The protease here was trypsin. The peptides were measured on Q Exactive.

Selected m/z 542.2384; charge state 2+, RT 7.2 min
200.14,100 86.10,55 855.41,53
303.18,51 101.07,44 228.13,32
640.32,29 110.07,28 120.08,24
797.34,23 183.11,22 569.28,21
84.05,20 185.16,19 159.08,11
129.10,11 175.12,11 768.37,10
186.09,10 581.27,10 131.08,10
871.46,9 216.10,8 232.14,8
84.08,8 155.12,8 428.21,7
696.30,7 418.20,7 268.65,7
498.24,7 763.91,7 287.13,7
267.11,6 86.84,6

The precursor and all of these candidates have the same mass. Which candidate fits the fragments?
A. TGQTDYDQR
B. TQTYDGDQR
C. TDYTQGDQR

Which one? A, TGQTDYDQR. Ion matches (b and y): 8 for A, 3 for B and 3 for C.

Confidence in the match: 99%
Fragment ions: 175.12 -> y1, 303.18 -> y2, 418.20 -> y3, 581.27 -> y4, 696.30 -> y5, 797.34 -> y6, 159.08 -> b2, 287.13 -> b3, 131.08 -> a2, 84.05 -> Q-NH3 immonium, 101.07 -> Q immonium